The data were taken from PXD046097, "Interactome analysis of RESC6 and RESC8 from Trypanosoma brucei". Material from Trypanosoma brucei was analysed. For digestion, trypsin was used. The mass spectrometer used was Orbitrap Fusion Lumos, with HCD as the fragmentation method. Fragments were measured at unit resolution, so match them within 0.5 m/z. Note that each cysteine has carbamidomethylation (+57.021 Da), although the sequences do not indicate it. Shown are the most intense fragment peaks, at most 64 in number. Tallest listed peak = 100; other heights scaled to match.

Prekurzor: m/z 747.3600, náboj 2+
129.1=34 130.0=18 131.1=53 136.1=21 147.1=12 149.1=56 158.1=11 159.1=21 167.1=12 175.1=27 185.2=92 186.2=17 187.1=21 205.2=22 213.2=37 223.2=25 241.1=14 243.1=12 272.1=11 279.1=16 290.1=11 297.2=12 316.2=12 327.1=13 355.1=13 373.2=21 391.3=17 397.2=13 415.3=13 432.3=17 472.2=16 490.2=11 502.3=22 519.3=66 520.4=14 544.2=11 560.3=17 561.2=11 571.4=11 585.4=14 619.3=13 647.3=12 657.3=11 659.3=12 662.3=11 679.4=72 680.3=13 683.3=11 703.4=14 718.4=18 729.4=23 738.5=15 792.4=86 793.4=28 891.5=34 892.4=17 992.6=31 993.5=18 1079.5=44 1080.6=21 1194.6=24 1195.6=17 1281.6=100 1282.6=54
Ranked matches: {"LVSDSTVLCPSCR": 0.99}
PTMs: only the fixed ones
Formula: C60H104N18O22S2
Precursor mass error: +2.7 ppm
Source protein: RanBP2-type domain-containing protein (Tb10.70.1120, Q38B22)
Taxon: Trypanosoma brucei
Peak identities: [(158.1, "y1-NH3"), (175.1, "y1"), (185.2, "a2"), (213.2, "b2"), (415.3, "b4"), (502.3, "b5"), (519.3, "y4"), (520.4, "y4 isotope"), (585.4, "b6-H2O"), (662.3, "y5-NH3"), (679.4, "y5"), (680.3, "y5 isotope"), (738.5, "prec-H2O^2+"), (792.4, "y6"), (793.4, "y6 isotope"), (891.5, "y7"), (892.4, "y7 isotope"), (992.6, "y8"), (993.5, "y8 isotope"), (1079.5, "y9"), (1080.6, "y9 isotope"), (1194.6, "y10"), (1195.6, "y10 isotope"), (1281.6, "y11"), (1282.6, "y11 isotope")]